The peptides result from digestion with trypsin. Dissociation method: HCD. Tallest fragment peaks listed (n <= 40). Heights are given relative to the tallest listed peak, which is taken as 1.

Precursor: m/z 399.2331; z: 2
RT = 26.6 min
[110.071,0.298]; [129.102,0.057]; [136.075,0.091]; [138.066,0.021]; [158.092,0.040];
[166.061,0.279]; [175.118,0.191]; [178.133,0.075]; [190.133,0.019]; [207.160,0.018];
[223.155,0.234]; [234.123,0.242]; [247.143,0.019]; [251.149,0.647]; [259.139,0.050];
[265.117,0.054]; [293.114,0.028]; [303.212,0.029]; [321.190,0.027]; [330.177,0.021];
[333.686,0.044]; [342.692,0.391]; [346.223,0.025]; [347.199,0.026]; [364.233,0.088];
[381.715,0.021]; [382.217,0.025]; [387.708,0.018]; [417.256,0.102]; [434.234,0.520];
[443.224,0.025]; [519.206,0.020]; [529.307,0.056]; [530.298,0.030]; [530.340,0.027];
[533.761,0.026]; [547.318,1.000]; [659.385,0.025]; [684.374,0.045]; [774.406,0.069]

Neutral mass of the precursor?
Take the m/z, subtract 1.00728, multiply what remains by 2, and you get 796.452 Da.

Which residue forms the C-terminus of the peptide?
Arginine, written R.

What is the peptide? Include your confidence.
IHLSATR
Estimated confidence: firm, 99%

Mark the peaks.
110.071 immonium H; 158.092 y1-NH3; 175.118 y1; 223.155 a2; 251.149 b2; 259.139 y2-NH3; 330.177 y3-NH3; 333.686 y6-H2O++; 342.692 y6++; 346.223 b3-H2O; 347.199 y3; 364.233 b3; 434.234 y4; 529.307 y5-H2O; 547.318 y5; 684.374 y6